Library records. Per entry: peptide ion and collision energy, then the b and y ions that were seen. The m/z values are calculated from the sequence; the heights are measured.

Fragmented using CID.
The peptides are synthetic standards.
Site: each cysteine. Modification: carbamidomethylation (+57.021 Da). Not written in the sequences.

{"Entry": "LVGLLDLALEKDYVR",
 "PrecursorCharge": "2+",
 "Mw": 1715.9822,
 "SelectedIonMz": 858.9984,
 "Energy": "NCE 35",
 "Mz": [270.181, 274.187, 383.265, 437.251, 461.753, 496.349, 497.272, 552.278, 553.814, 583.363, 611.327, 611.376, 667.869, 680.373, 724.411, 724.460, 752.922, 795.497, 802.456, 809.415, 908.582, 922.499, 993.536, 1037.624, 1106.620, 1165.719, 1221.647, 1280.746, 1334.731, 1443.809, 1447.816, 1504.837, 1542.878],
 "intensity": [8, 2, 9, 43, 1, 5, 4, 33, 12, 12, 26, 26, 16, 57, 26, 26, 100, 21, 23, 61, 8, 78, 91, 9, 75, 4, 92, 36, 50, 3, 1, 16, 13],
 "ion": ["b(3)", "y(2)", "b(4)", "y(3)", "y(7)++", "b(5)", "y(8)++", "y(4)", "y(9)++", "b(11)++", "y(10)++", "b(6)", "y(11)++", "y(5)", "y(12)++", "b(7)", "y(13)++", "b(8)", "y(14)++", "y(6)", "b(9)", "y(7)", "y(8)", "b(10)", "y(9)", "b(11)", "y(10)", "b(12)", "y(11)", "b(13)", "y(12)", "y(13)", "b(14)"]}

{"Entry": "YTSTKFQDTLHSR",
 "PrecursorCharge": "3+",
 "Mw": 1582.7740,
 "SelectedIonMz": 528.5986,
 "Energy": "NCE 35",
 "Mz": [175.119, 200.109, 262.151, 265.118, 291.150, 307.174, 352.150, 399.210, 428.714, 428.717, 453.198, 486.227, 502.251, 512.294, 536.751, 566.299, 581.293, 613.342, 616.823, 660.339, 661.822, 705.338, 710.863, 728.361, 728.369, 856.420, 856.427, 971.447, 1003.496, 1072.495, 1185.579],
 "intensity": [8, 7, 8, 17, 2, 10, 1, 22, 8, 8, 6, 11, 16, 27, 3, 11, 1, 8, 18, 100, 16, 7, 53, 10, 10, 3, 3, 6, 2, 1, 1],
 "ion": ["y(1)", "y(3)++", "y(2)", "b(2)", "b(5)++", "y(5)++", "b(3)", "y(3)", "b(7)++", "y(7)++", "b(4)", "b(8)++", "y(8)++", "y(4)", "b(9)++", "y(9)++", "b(5)", "y(5)", "y(10)++", "y(11)++", "b(11)++", "b(12)++", "y(12)++", "b(6)", "y(6)", "b(7)", "y(7)", "b(8)", "y(8)", "b(9)", "b(10)"]}

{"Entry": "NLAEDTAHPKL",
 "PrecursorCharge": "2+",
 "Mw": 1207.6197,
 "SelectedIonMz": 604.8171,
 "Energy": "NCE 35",
 "Mz": [228.134, 260.197, 283.176, 299.171, 333.700, 357.250, 391.214, 426.696, 428.214, 475.222, 491.254, 494.309, 539.270, 543.241, 565.346, 644.289, 666.393, 715.326, 781.420, 852.385, 910.463, 949.437, 981.500, 1077.532, 1094.584],
 "intensity": [24, 6, 1, 19, 1, 65, 2, 2, 9, 4, 41, 13, 33, 11, 17, 4, 21, 12, 32, 89, 53, 3, 100, 3, 1],
 "ion": ["b(2)", "y(2)", "y(5)++", "b(3)", "y(6)++", "y(3)", "y(7)++", "b(8)++", "b(4)", "b(9)++", "y(9)++", "y(4)", "b(10)++", "b(5)", "y(5)", "b(6)", "y(6)", "b(7)", "y(7)", "b(8)", "y(8)", "b(9)", "y(9)", "b(10)", "y(10)"]}

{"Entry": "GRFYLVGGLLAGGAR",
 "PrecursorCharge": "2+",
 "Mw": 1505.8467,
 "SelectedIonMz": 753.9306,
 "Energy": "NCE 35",
 "Mz": [214.130, 246.156, 303.178, 329.206, 360.199, 361.198, 386.227, 397.221, 431.236, 482.274, 492.303, 524.262, 538.816, 544.320, 573.835, 574.335, 631.356, 637.346, 647.369, 657.404, 666.875, 714.426, 725.420, 736.414, 771.447, 793.436, 850.457, 870.516, 963.541, 983.600, 1076.625, 1146.663, 1147.662, 1204.684, 1261.705, 1293.731, 1332.742],
 "intensity": [2, 1, 2, 1, 6, 5, 1, 3, 9, 3, 2, 7, 5, 13, 2, 1, 3, 15, 4, 8, 2, 24, 13, 82, 100, 6, 8, 68, 17, 35, 17, 27, 34, 8, 6, 38, 13],
 "ion": ["b(2)", "y(2)", "y(3)", "y(7)++", "y(4)", "b(3)", "y(9)++", "b(7)++", "y(5)", "b(9)++", "y(11)++", "b(4)", "b(10)++", "y(6)", "y(12)++", "b(11)++", "b(13)++", "b(5)", "y(13)++", "y(7)", "b(14)++", "y(8)", "y(14)++", "b(6)", "y(9)", "b(7)", "b(8)", "y(10)", "b(9)", "y(11)", "b(10)", "y(12)", "b(11)", "b(12)", "b(13)", "y(13)", "b(14)"]}

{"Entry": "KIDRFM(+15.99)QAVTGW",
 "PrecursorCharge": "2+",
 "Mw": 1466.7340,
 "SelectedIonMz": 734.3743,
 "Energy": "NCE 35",
 "Mz": [205.097, 242.186, 262.119, 357.213, 363.166, 404.213, 462.235, 468.242, 503.761, 513.314, 533.272, 553.295, 556.271, 603.819, 632.329, 660.383, 661.330, 670.327, 807.418, 808.366, 935.477, 955.434, 1006.514, 1105.582, 1111.535, 1206.630, 1226.562, 1263.651, 1339.646],
 "intensity": [1, 1, 9, 8, 25, 2, 8, 3, 20, 11, 5, 72, 2, 81, 45, 7, 8, 3, 20, 7, 19, 2, 28, 100, 15, 4, 8, 4, 6],
 "ion": ["y(1)", "b(2)", "y(2)", "b(3)", "y(3)", "b(6)++", "y(4)", "b(7)++", "b(8)++", "b(4)", "y(5)", "b(9)++", "y(9)++", "b(10)++", "b(11)++", "b(5)", "y(6)", "y(11)++", "b(6)", "y(7)", "b(7)", "y(8)", "b(8)", "b(9)", "y(9)", "b(10)", "y(10)", "b(11)", "y(11)"]}

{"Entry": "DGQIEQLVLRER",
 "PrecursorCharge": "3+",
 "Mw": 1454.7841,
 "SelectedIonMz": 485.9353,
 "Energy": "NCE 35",
 "Mz": [173.056, 175.119, 230.635, 287.177, 301.114, 304.162, 336.711, 393.253, 414.198, 457.283, 460.263, 521.804, 543.241, 573.347, 576.822, 578.346, 641.344, 642.375, 670.886, 671.299, 784.384, 785.499, 883.452, 996.536],
 "intensity": [2, 1, 1, 3, 12, 1, 8, 5, 6, 19, 1, 100, 1, 1, 1, 77, 1, 11, 1, 1, 1, 1, 1, 1],
 "ion": ["b(2)", "y(1)", "y(3)++", "y(4)++", "b(3)", "y(2)", "y(5)++", "y(6)++", "b(4)", "y(7)++", "y(3)", "y(8)++", "b(5)", "y(4)", "b(10)++", "y(9)++", "b(11)++", "y(10)++", "y(11)++", "b(6)", "b(7)", "y(6)", "b(8)", "b(9)"]}

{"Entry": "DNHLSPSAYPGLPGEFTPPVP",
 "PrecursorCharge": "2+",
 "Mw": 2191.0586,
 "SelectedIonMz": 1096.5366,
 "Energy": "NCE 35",
 "Mz": [367.136, 409.245, 480.220, 510.292, 567.252, 664.305, 751.337, 768.360, 786.403, 822.374, 841.894, 843.425, 892.418, 940.477, 985.437, 989.471, 1039.005, 1039.023, 1053.562, 1082.490, 1207.636, 1252.596, 1370.699, 1406.670, 1528.768, 1625.821, 1682.781, 1712.853, 1783.829],
 "intensity": [1, 15, 1, 2, 4, 1, 3, 2, 2, 11, 5, 3, 3, 42, 44, 5, 100, 100, 7, 1, 26, 47, 6, 1, 2, 2, 5, 1, 30],
 "ion": ["b(3)", "y(4)", "b(4)", "y(5)", "b(5)", "b(6)", "b(7)", "b(15)++", "y(7)", "b(8)", "b(16)++", "y(8)", "b(17)++", "y(9)", "b(9)", "b(19)++", "b(20)++", "y(20)++", "y(10)", "b(10)", "y(12)", "b(12)", "y(13)", "b(14)", "y(15)", "y(16)", "b(16)", "y(17)", "b(17)"]}

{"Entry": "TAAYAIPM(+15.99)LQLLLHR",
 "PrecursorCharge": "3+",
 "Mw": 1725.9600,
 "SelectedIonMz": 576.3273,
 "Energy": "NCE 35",
 "Mz": [173.092, 175.119, 244.129, 312.178, 326.219, 390.248, 407.193, 425.262, 446.790, 478.230, 520.308, 538.346, 568.834, 591.314, 625.376, 651.430, 660.895, 688.366, 742.426, 777.945, 813.463, 835.402, 892.573, 948.486, 1039.608, 1076.544, 1136.661, 1189.629],
 "intensity": [4, 1, 4, 1, 1, 1, 3, 1, 1, 2, 1, 1, 6, 1, 5, 1, 32, 1, 34, 100, 1, 1, 1, 1, 1, 1, 1, 1],
 "ion": ["b(2)", "y(1)", "b(3)", "y(2)", "y(5)++", "y(6)++", "b(4)", "y(3)", "y(7)++", "b(5)", "y(8)++", "y(4)", "y(9)++", "b(6)", "y(10)++", "y(5)", "y(11)++", "b(7)", "y(12)++", "y(13)++", "y(14)++", "b(8)", "y(7)", "b(9)", "y(8)", "b(10)", "y(9)", "b(11)"]}

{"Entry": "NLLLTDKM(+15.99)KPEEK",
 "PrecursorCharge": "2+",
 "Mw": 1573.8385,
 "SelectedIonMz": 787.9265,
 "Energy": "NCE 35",
 "Mz": [228.134, 276.155, 341.218, 389.194, 405.198, 453.242, 454.302, 473.257, 502.251, 537.305, 555.350, 561.279, 585.831, 617.821, 630.346, 650.352, 670.377, 674.363, 714.874, 730.905, 777.381, 798.472, 905.476, 945.507, 1020.503, 1073.602, 1121.551, 1170.655, 1234.635, 1299.698, 1347.719, 1428.740, 1460.803],
 "intensity": [10, 24, 95, 4, 6, 8, 26, 3, 100, 8, 12, 13, 12, 32, 22, 20, 34, 73, 37, 19, 33, 9, 84, 20, 35, 66, 76, 19, 43, 28, 14, 7, 1],
 "ion": ["b(2)", "y(2)", "b(3)", "y(6)++", "y(3)", "y(7)++", "b(4)", "b(8)++", "y(4)", "b(9)++", "b(5)", "y(9)++", "b(10)++", "y(10)++", "y(5)", "b(11)++", "b(6)", "y(11)++", "b(12)++", "y(12)++", "y(6)", "b(7)", "y(7)", "b(8)", "y(8)", "b(9)", "y(9)", "b(10)", "y(10)", "b(11)", "y(11)", "b(12)", "y(12)"]}

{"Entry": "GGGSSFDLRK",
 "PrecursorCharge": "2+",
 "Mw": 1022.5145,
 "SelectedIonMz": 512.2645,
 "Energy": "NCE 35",
 "Mz": [147.113, 172.072, 259.104, 303.214, 339.700, 346.136, 383.216, 416.298, 426.732, 439.212, 455.243, 483.754, 493.204, 531.325, 608.231, 678.393, 721.315, 765.425, 852.457, 877.416, 909.479, 966.500],
 "intensity": [2, 4, 9, 13, 6, 4, 28, 100, 44, 3, 66, 39, 6, 49, 21, 70, 2, 66, 8, 27, 5, 1],
 "ion": ["y(1)", "b(3)", "b(4)", "y(2)", "y(5)++", "b(5)", "y(6)++", "y(3)", "y(7)++", "b(9)++", "y(8)++", "y(9)++", "b(6)", "y(4)", "b(7)", "y(5)", "b(8)", "y(6)", "y(7)", "b(9)", "y(8)", "y(9)"]}

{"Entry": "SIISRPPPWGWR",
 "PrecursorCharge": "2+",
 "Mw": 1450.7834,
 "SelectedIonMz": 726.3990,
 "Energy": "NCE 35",
 "Mz": [314.207, 361.198, 376.227, 399.706, 401.239, 418.220, 424.753, 448.232, 517.793, 526.283, 546.303, 557.341, 569.799, 604.299, 626.341, 639.343, 654.393, 682.883, 701.352, 751.446, 798.405, 848.499, 895.457, 1034.578, 1051.558, 1091.600, 1138.590, 1251.675, 1277.679, 1364.759],
 "intensity": [2, 1, 1, 2, 3, 2, 1, 5, 3, 4, 2, 41, 3, 2, 4, 3, 3, 5, 5, 1, 5, 1, 100, 9, 1, 5, 1, 1, 9, 1],
 "ion": ["b(3)", "y(2)", "b(7)++", "y(6)++", "b(4)", "y(3)", "b(8)++", "y(7)++", "b(9)++", "y(8)++", "b(10)++", "b(5)", "y(9)++", "y(4)", "y(10)++", "b(11)++", "b(6)", "y(11)++", "y(5)", "b(7)", "y(6)", "b(8)", "y(7)", "b(9)", "y(8)", "b(10)", "y(9)", "y(10)", "b(11)", "y(11)"]}

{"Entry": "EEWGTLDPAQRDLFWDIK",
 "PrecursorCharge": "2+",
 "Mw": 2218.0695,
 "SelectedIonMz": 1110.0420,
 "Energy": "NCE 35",
 "Mz": [375.224, 445.172, 502.193, 561.303, 603.241, 642.304, 646.343, 694.870, 708.372, 716.325, 752.383, 756.360, 808.925, 821.456, 829.894, 831.352, 859.449, 887.960, 922.934, 928.405, 936.483, 980.999, 999.442, 1036.989, 1045.521, 1092.584, 1127.500, 1220.642, 1283.601, 1291.679, 1388.732, 1398.628, 1503.759, 1511.713, 1616.843, 1658.781, 1717.891, 1774.912, 1844.860, 1959.887, 1960.992],
 "intensity": [2, 1, 1, 4, 2, 1, 1, 29, 4, 2, 1, 1, 1, 12, 4, 14, 2, 2, 3, 1, 3, 21, 1, 9, 8, 21, 1, 2, 2, 1, 100, 12, 5, 8, 1, 8, 1, 1, 6, 22, 22],
 "ion": ["y(3)", "b(3)", "b(4)", "y(4)", "b(5)", "b(11)++", "y(10)++", "y(11)++", "y(5)", "b(6)", "y(12)++", "b(13)++", "y(13)++", "y(6)", "b(14)++", "b(7)", "y(14)++", "y(15)++", "b(15)++", "b(8)", "y(7)", "y(16)++", "b(9)", "b(17)++", "y(17)++", "y(8)", "b(10)", "y(9)", "b(11)", "y(10)", "y(11)", "b(12)", "y(12)", "b(13)", "y(13)", "b(14)", "y(14)", "y(15)", "b(15)", "b(16)", "y(16)"]}